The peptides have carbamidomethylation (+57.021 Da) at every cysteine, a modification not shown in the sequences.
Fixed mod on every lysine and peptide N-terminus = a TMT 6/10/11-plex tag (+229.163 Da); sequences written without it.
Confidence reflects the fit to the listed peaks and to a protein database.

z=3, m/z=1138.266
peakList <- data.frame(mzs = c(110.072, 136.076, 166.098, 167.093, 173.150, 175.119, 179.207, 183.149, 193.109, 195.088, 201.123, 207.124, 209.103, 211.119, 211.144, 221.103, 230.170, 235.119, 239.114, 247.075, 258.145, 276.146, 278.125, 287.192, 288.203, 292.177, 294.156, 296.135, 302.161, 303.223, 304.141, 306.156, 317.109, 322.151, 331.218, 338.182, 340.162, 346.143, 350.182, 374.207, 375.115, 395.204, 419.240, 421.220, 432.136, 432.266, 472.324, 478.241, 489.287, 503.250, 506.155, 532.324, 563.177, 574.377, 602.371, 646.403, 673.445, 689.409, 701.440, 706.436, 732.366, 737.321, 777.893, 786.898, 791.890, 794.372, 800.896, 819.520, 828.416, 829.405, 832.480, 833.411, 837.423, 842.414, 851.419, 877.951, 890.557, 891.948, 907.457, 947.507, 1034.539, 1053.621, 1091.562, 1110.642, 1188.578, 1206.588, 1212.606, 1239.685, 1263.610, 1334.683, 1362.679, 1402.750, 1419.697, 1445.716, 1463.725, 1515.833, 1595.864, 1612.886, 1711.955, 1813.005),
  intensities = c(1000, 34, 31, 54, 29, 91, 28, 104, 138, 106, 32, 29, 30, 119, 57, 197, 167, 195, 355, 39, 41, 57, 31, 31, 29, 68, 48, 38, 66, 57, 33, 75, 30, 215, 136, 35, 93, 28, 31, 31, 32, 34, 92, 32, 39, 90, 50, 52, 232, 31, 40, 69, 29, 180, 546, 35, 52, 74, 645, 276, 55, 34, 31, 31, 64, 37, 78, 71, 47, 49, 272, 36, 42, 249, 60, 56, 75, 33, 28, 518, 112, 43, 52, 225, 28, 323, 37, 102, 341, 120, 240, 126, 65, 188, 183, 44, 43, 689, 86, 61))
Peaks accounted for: y1+ +R 175.119, y2+ +L 288.203, y4+ +AI 472.324, y6+ +PH 706.436, y7+ +L 819.520, y8+ +A 890.557, y9+ +Y 1053.621, y10+ +G 1110.642, y11+ +E 1239.685, y12+ +Y 1402.750, y13+ +I 1515.833, y14+ +P 1612.886, y15+ +V 1711.955, y16+ +T 1813.005, b1+ +T 331.218, b2+ +T 432.266, b3+ +G 489.287, b4+ +I 602.371, b5+ +V 701.440, b6+ +M 832.480, b7+ +D 947.507, b8+ +S 1034.539, b9+ +G 1091.562, b10+ +D 1206.588, b11+ +G 1263.610, b12+ +V 1362.679, b13+ +T 1463.725, b14++ +H 800.896, b15++ +T 851.419, y6-NH3+ 689.409, y14-NH3+ 1595.864, b10-H2O+ 1188.578, b13-H2O+ 1445.716, b14-H2O++ 791.890, b15-H2O++ 842.414, b16-H2O++ 891.948, a1+ 303.223, a4+ 574.377, a5+ 673.445, a12+ 1334.683, internal-PI-CO 183.149, internal-VT 201.123, internal-PH-CO 207.124, internal-HA 209.103, internal-TH-CO 211.119, internal-PI 211.144, internal-TH-H2O 221.103, internal-PH 235.119, internal-TH 239.114, internal-MD 247.075, internal-GVT 258.145, internal-PHA 306.156, internal-SGDG 317.109, internal-THT-H2O 322.151, internal-VTH 338.182, internal-THT 340.162, internal-VMD 346.143, internal-PIY 374.207, internal-DSGD 375.115, internal-GVTH 395.204, internal-ALPH 419.240, internal-PIYE 503.250, internal-PHAIL 532.324, immonium H 110.072, immonium Y 136.076, tag ion 230.170
Candidate: TTGIVMDSGDGVTHTVPIYEGYALPHAILR
ID confidence: firm
Alternatives: nothing close
Theoretical neutral mass: 3411.7700 Da
Share of listed intensity explained: 87%
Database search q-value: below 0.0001
Precursor neutral mass: 3411.776 Da
Stretches of unproven order: P25-H26, A27-I28

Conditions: Sample species: Homo sapiens. Sample conditions: run type: fraction series; material: cells; fraction: 7. The sample was digested using trypsin. Instrument = Q Exactive HF; fragmentation = HCD.